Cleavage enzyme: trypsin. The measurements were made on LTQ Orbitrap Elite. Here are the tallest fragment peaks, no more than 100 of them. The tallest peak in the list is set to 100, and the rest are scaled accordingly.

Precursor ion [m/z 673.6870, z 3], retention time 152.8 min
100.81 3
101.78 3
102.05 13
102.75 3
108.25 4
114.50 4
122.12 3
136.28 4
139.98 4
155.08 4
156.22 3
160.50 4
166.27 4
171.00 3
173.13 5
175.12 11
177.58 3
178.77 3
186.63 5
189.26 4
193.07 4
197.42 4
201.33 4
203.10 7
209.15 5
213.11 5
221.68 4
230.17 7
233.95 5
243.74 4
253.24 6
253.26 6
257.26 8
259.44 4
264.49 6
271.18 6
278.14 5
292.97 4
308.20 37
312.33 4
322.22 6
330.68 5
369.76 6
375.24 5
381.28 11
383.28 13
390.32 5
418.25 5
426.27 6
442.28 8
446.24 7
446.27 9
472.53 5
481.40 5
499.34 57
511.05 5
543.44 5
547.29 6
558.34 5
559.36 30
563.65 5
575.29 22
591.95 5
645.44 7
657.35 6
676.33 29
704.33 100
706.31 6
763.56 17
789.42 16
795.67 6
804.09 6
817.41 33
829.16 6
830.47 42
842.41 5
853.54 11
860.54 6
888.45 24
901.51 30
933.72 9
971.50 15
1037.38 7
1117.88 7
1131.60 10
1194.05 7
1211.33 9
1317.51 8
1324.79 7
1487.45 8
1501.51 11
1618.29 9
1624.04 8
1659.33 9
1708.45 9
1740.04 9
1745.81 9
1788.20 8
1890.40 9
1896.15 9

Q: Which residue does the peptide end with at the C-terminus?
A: Residue: arginine (R).

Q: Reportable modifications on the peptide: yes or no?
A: Yes. To be listed: a TMT 6/10/11-plex tag on the N-terminus.

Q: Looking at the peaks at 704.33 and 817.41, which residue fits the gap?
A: The difference is 113.08, which corresponds to leucine or isoleucine (L/I), residue mass 113.08.

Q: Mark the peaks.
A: 175.12 y1, 375.24 y3, 446.27 y4, 559.36 y5, 830.47 y8, 901.51 y9, 1131.60 y11, 446.24 b2, 575.29 b3, 704.33 b4, 817.41 b5, 888.45 b6, 271.18 y2-17, 657.35 y6-17, 971.50 b7-18, 418.25 a2, 547.29 a3, 676.33 a4, 789.42 a5, 102.05 imm. E, 230.17 intact tag

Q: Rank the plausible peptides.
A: [TMT6plex]-SEEEIATEAGVDLASLR
Confidence in the match: very high, 99%

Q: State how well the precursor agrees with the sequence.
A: Against the calculated m/z of 673.6863, the error is +1.0 ppm.